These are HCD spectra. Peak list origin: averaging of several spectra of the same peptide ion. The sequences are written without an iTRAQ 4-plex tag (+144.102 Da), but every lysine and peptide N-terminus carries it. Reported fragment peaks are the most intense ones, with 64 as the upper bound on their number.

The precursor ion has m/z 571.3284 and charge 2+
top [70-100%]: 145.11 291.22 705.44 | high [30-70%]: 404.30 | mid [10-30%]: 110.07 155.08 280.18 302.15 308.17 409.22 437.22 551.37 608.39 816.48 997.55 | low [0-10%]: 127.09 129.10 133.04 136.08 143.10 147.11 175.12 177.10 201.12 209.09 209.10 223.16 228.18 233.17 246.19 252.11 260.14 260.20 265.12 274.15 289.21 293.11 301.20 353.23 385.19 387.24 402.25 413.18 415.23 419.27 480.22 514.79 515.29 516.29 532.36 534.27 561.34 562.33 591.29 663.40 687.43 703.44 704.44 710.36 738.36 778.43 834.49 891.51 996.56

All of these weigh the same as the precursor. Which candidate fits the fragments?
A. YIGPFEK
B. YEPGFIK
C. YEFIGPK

Choose B, YEPGFIK. Counting the matched b and y ions gives 3 for A, 12 for B and 6 for C.

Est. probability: 99%
Peaks accounted for:
291.22  y1
705.44  y5
145.11  tag ion
404.30  y2
308.17  b1
437.22  b2
302.15  internal-PGF
608.39  y4
409.22  a2
155.08  internal-PG
551.37  y3
816.48  y6-H2O
280.18  a1
834.49  y6
136.08  immonium Y
591.29  b4
738.36  b5
415.23  internal-PGFI
710.36  a5
127.09  internal-PG-CO
353.23  y5²⁺
534.27  b3